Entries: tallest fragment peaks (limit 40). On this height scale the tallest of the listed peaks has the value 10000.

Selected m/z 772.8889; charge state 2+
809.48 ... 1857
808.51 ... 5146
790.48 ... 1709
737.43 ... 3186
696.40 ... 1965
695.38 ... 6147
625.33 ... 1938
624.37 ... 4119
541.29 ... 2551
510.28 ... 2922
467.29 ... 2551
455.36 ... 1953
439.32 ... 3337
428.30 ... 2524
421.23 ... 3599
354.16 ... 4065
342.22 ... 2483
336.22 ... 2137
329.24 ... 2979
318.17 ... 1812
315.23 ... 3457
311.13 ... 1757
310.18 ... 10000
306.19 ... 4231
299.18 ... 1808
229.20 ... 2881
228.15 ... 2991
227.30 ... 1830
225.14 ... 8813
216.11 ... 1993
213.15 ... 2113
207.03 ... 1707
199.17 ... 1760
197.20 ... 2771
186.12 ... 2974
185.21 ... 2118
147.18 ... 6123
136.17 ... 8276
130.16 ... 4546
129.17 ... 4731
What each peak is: 147.18 -> y1; 310.18 -> y2; 439.32 -> y3; 510.28 -> y4; 624.37 -> y5; 737.43 -> y6; 225.14 -> b2; 354.16 -> b3; 467.29 -> b4; 695.38 -> b6; 808.51 -> b7; 129.17 -> y1-H2O; 336.22 -> b3-H2O; 790.48 -> b7-H2O; 197.20 -> a2; 136.17 -> imm Y; 625.33 -> y5 M+1; 696.40 -> b6 M+1; 809.48 -> b7 M+1
ID: HSEINNIINAEYK
Estimated confidence: secure
Other candidates: none
Modifications: none | Chemical formula: C67H105N19O23 | Explained intensity: 60% | Backbone bonds with an ion: 10 of 12 | Organism: Apis mellifera | Observed mass: 1543.763 Da | Order not fixed by the main ion series: H1-S2

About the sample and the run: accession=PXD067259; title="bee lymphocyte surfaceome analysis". This one is from Apis mellifera. Sample conditions: material: hemocytes; extract: cell-surface tryptic shaving peptides. Digested with trypsin. Fragmentation: HCD; instrument: Orbitrap Exploris 240. Fragment masses are of low resolution, good to about 0.5 m/z.